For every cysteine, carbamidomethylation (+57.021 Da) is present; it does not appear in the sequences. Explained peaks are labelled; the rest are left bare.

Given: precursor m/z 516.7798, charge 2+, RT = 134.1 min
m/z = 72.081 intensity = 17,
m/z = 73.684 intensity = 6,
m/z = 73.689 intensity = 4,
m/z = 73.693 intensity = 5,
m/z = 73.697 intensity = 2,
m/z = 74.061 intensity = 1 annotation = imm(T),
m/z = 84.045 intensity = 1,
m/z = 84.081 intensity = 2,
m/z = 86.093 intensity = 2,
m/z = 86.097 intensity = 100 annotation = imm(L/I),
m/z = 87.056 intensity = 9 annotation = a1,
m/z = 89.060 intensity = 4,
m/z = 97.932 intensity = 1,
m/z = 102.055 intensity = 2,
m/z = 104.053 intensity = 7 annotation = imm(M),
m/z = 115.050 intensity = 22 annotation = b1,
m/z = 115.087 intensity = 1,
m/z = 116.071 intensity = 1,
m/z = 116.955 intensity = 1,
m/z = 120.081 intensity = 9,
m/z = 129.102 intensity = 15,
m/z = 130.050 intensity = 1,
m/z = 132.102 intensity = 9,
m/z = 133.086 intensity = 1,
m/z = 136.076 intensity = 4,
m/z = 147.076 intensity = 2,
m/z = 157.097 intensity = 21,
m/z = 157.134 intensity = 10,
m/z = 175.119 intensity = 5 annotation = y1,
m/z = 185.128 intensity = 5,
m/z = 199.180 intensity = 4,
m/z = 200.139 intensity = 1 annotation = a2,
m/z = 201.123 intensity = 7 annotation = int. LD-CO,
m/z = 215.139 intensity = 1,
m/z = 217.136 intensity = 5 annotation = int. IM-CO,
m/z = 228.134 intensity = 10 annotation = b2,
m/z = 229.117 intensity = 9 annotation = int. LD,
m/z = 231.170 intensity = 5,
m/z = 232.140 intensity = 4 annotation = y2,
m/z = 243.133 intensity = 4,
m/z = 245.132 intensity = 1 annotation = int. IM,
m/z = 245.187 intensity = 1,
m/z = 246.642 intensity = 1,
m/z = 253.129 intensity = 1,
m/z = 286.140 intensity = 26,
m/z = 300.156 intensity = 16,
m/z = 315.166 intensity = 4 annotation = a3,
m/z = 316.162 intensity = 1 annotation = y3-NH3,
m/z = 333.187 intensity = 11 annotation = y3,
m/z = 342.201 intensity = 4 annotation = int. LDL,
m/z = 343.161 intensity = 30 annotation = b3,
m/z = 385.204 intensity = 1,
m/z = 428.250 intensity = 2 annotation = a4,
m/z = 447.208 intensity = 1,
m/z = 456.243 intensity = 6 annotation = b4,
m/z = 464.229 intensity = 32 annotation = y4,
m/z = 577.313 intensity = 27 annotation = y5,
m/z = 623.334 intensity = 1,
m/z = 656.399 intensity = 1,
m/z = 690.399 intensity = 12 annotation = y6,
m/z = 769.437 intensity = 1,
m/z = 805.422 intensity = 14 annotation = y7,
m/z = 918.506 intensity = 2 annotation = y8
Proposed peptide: (+43.01)-ALDLIMTGR - 0.90
Molecular formula: C43H77N13O14S
Theoretical neutral mass: 1031.5434 Da
Intensity explained: 63%
Backbone bonds with an ion: 8 of 8
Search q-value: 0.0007
Observed mass: 1031.545 Da
Order not fixed by the main ion series: none

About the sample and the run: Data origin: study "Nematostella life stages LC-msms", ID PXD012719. Sampled organism(s): Nematostella vectensis. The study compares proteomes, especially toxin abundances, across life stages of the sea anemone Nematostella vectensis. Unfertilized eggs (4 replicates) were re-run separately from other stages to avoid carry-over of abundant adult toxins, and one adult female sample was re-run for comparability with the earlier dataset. Proteolysis: trypsin. Acquisition: HCD on Q Exactive.